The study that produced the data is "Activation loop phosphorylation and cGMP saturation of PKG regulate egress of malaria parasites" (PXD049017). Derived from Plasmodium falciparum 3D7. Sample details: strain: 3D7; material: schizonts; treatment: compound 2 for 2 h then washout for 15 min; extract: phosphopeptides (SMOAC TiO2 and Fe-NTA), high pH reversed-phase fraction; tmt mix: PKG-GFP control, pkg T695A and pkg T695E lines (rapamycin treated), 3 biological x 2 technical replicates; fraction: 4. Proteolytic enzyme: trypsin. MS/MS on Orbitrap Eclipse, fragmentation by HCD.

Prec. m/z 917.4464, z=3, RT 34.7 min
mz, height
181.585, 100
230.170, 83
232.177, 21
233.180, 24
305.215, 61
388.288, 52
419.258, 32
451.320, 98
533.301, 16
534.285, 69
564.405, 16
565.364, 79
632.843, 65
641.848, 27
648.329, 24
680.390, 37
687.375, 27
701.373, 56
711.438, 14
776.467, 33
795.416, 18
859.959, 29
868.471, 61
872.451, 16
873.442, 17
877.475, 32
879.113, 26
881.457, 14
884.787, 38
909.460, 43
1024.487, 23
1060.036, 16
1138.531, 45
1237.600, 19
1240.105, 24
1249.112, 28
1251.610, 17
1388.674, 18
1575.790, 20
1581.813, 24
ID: (tmtpro)-NDNK(tmtpro)S(ph)DHINDNDDNK(tmtpro) - very high, 99%
Modified residues: a TMTpro tag on the N-terminus, a TMTpro tag on K4, phosphorylation on S5 and a TMTpro tag on K15 | Elemental formula: C91[13C]21H180N27[15N]6O44P | Error: +1.7 ppm | Explained intensity: 52% | Species: Plasmodium falciparum
Marked peaks: 451.320 y1 | 565.364 y2 | 534.285 b2 | 632.843 b6-H3PO4++ | 305.215 whole tag | 701.373 b7-H3PO4++ | 1138.531 y7 | 909.460 y5 | 884.787 precursor-H3PO4+++ | 680.390 y3 | 419.258 b1 | 648.329 b3 | 1024.487 y6 | 795.416 y4 | 1388.674 y9 | 1251.610 y8 | 872.451 b10-H3PO4++ | 1060.036 y13-H3PO4++